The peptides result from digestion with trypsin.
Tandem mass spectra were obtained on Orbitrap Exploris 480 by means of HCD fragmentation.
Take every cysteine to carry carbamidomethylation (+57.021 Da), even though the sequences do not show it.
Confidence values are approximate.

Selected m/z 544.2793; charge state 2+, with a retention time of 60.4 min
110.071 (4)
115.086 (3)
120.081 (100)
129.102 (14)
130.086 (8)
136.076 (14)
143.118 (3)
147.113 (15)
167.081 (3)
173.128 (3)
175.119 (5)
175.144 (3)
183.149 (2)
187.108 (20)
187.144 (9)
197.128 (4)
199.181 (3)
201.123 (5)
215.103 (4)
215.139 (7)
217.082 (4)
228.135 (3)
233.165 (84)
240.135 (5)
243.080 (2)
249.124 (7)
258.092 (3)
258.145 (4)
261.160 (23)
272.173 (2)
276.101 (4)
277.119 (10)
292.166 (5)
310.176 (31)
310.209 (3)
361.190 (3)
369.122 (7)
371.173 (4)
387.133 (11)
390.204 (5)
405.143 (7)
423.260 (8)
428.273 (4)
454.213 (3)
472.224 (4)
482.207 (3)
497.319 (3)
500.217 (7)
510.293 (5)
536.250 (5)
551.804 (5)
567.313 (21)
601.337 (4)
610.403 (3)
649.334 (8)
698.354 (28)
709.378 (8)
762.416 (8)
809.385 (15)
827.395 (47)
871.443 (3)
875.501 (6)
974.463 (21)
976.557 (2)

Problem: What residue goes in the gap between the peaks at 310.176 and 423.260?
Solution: The gap amounts to 113.084; the matching residue is leucine or isoleucine (L/I) at residue mass 113.084.

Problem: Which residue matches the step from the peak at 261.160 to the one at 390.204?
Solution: The spacing comes out at 129.044. That corresponds to glutamate (E), residue mass 129.043.

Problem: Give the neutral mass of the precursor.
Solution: From (m/z − 1.00728) × 2 we get 1086.544 Da.

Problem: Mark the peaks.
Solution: 120.081 -> Imm-F, 129.102 -> y1-H2O, 130.086 -> y1-NH3, 136.076 -> Imm-Y, 147.113 -> y1, 173.128 -> internal SI-CO, 201.123 -> internal SI, 233.165 -> a2, 240.135 -> internal GSI-H2O, 249.124 -> internal FE-CO, 258.092 -> internal MGS-H2O, 258.145 -> internal GSI, 261.160 -> b2, 276.101 -> internal MGS, 277.119 -> internal FE, 292.166 -> y2-H2O, 310.176 -> y2, 390.204 -> b3, 405.143 -> internal EMGS, 423.260 -> y3, 510.293 -> y4, 567.313 -> y5, 698.354 -> y6, 809.385 -> y7-H2O, 827.395 -> y7, 974.463 -> y8

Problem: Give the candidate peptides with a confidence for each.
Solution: LFEMGSIYK
Est. probability: 99%